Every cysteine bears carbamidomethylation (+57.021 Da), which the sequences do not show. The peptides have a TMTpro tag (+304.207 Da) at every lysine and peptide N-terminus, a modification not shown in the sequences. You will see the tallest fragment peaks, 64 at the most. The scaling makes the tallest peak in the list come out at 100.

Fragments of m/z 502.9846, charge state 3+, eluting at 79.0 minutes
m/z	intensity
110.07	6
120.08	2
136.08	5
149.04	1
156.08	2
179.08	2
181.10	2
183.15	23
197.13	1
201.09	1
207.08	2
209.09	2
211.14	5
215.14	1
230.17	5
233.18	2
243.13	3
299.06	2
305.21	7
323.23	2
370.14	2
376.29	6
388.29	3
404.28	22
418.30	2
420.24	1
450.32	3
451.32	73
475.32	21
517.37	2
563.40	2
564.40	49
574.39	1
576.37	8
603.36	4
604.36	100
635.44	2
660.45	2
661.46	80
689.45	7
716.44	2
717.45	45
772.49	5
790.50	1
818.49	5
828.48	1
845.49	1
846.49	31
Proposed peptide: VAELEPLK (prob. 99%)
Molecular formula: C57[13C]14H121N11[15N]4O19
Mass error: +0.4 ppm
Bonds covered: 7 of 7
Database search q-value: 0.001
Protein: Calcium-binding and coiled-coil domain-containing protein 1 (Calcoco1, Q66HR5)
Residues: 335-342
Protein's organism: Rattus norvegicus
Peak assignments: PL-CO internal 183.15, AE internal 201.09, PL internal 211.14, EL-CO internal 215.14, EL internal 243.13, whole tag 305.21, a1 376.29, b1 404.28, y1 451.32, b2 475.32, y2 564.40, a3 576.37, b3 604.36, y3 661.46, a4 689.45, b4 717.45, y4-H2O 772.49, y4 790.50, a5 818.49, b5-H2O 828.48, b5 846.49

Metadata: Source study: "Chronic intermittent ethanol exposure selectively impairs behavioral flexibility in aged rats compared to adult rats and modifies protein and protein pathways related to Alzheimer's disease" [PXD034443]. Sample from Rattus norvegicus. The sample: material: hippocampus; time: young adult (8 weeks old at start); tmt mix: ethanol gavage and water gavage rats; fraction: 2. Proteins were subjected to digestion with trypsin. MS instrument: Q Exactive HF.